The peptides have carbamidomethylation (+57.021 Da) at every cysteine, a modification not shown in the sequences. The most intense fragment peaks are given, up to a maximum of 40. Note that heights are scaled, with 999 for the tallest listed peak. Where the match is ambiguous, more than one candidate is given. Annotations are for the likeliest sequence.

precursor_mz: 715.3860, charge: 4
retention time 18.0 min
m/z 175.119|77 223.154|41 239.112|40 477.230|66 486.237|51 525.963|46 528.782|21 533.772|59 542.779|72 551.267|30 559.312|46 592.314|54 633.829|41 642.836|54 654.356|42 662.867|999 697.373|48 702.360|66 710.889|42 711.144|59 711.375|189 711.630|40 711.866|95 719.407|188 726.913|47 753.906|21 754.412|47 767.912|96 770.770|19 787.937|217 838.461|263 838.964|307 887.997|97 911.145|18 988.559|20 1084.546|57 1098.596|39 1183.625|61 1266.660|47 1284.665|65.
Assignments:
175.119,y1+
662.867,y12++
719.407,y13++
787.937,y14++
838.461,y15++
559.312,y15+++
887.997,y16++
551.267,b5+
486.237,b9++
1084.546,b10+
542.779,b10++
1183.625,b11+
592.314,b11++
1284.665,b12+
642.836,b12++
711.375,b13++
767.912,b14++
654.356,y12-NH3++
477.230,b9-H2O++
533.772,b10-H2O++
1266.660,b12-H2O+
633.829,b12-H2O++
702.360,b13-H2O++
710.889,p-H2O++++
239.112,internal TH
711.144,p-H2O++++ isotope
838.964,y15++ isotope
Possible identities:
1. KGNNHLGYSLVTHIPAGARDIQIVER 0.90
Modifications: none; Chemical formula: C125H204N40O37; Mass error: -5.7 ppm; From protein: ADAMTS-like protein 2 (Adamtsl2, Q7TSK7); Location: 222-247; Order not fixed by the main ion series: K1-H5, L6-S9, P15-E25

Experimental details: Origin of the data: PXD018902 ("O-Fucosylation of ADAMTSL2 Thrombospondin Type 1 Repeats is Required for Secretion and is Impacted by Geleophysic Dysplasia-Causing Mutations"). Source organism: Mus musculus. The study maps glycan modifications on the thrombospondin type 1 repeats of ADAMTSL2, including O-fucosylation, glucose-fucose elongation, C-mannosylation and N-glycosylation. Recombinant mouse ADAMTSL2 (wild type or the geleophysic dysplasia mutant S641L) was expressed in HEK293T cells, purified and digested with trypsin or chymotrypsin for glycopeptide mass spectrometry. The sample: strain: HEK293T (expression host); material: purified recombinant ADAMTSL2-Myc-6xHis protein. enzyme=trypsin. Which instrument and fragmentation? Q Exactive and HCD.